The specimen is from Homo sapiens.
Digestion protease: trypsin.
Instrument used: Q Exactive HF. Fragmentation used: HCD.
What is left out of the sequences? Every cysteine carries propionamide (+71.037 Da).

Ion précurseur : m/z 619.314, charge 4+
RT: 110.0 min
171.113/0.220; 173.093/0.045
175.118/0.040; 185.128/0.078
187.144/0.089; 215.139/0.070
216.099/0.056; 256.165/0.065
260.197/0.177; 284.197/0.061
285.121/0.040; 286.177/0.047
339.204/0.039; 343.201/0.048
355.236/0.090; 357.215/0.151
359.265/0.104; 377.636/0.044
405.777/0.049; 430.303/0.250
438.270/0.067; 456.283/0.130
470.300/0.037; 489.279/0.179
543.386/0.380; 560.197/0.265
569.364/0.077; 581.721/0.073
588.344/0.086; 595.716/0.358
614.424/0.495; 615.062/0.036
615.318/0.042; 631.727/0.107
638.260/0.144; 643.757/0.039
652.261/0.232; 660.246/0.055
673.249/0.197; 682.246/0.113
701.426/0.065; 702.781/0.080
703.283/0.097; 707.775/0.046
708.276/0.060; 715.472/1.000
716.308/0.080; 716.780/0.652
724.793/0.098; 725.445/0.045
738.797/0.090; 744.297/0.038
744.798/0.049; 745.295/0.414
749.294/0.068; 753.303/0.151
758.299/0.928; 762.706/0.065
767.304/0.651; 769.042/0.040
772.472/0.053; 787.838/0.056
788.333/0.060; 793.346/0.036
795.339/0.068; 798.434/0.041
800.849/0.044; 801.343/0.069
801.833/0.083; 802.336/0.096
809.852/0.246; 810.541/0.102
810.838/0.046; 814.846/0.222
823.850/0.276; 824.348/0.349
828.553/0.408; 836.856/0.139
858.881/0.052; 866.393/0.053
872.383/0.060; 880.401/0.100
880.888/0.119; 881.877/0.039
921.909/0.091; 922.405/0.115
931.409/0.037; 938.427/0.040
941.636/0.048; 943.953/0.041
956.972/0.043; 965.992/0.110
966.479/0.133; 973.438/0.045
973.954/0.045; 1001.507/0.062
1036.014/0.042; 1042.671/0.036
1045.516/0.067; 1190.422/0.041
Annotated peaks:
260.197,y2
359.265,y3
430.303,y4
543.386,y5
614.424,y6
715.472,y7
828.553,y8
941.636,y9
798.434,y15++
965.992,y18++
1001.507,y19++
171.113,b2
1190.422,b13
810.541,y8-H2O
405.777,y8-H2O++
956.972,y18-H2O++
1036.014,y20-H2O++
615.062,prec-NH3++++
216.099,internal-SGA
256.165,internal-AIA
284.197,internal-IAV
286.177,internal-LTA
355.236,internal-AIAV
357.215,internal-TAIA
615.318,prec-NH3++++ isotope
Ranked matches:
1. AVSGASAGDYSDAIETLLTAIAVIK with a calcium ion in place of two protons (+37.947 Da); the site is not settled | 0.90
From protein: Cleavage and polyadenylation specificity factor subunit 7 (CPSF7, Q8N684); Protein positions: 355-379; Organism: Homo sapiens; Neutral mass: 2473.227 Da